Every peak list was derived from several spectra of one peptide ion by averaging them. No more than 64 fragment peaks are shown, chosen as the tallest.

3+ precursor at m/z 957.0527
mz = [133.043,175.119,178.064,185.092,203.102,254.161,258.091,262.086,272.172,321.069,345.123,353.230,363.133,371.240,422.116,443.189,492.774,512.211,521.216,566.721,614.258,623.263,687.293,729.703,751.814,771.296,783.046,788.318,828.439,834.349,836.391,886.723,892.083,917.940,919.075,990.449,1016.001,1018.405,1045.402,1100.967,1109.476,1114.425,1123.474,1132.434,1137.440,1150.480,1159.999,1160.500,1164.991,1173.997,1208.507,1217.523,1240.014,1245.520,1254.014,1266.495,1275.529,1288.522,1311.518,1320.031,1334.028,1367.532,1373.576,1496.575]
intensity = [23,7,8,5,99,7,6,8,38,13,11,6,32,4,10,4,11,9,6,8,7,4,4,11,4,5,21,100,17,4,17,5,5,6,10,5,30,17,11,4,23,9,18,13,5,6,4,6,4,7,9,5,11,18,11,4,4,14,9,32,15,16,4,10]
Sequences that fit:
1) RPVC[Carbamidomethyl]C[Carbamidomethyl]DPC[Carbamidomethyl]SLQEGC[Carbamidomethyl]C[Carbamidomethyl]RPITC[Carbamidomethyl]C[Carbamidomethyl]PS (99%)
Modified residues: carbamidomethylation on C4, carbamidomethylation on C5, carbamidomethylation on C8, carbamidomethylation on C14, carbamidomethylation on C15, carbamidomethylation on C20 and carbamidomethylation on C21
Molecular formula: C110H181N37O39S7
Share of listed intensity explained: 62%
Cleavages seen: 16 of 22
Matched peaks: 788.318 is b6; 203.102 is y2; 363.133 is y3; 133.043 is C(cam) immonium; 1123.474 is b18++; 1245.520 is b10; 1018.405 is b16++; 1367.532 is y11; 1334.028 is b21++; 321.069 is int C[Carbamidomethyl]C[Carbamidomethyl]; 1132.434 is b9; 345.123 is y3-H2O; 1254.014 is b20++; 1045.402 is b8; 422.116 is int TC[Carbamidomethyl]C[Carbamidomethyl]; 1496.575 is y12; 1114.425 is b9-H2O; 262.086 is int TC[Carbamidomethyl]; 566.721 is b9++; 1173.997 is b19++; 254.161 is b2; 614.258 is b10-H2O++; 258.091 is int PC[Carbamidomethyl]; 353.230 is b3; 1150.480 is y9; 1217.523 is a10; 771.296 is b6-NH3; 185.092 is y2-H2O; 990.449 is y8; 834.349 is y7; 687.293 is b11++; 443.189 is b7++; 623.263 is b10++; 751.814 is b12++; 1164.991 is b19-H2O++; 1373.576 is b11

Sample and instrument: The biological material was derived from Homo sapiens. Spectra were acquired by HCD fragmentation.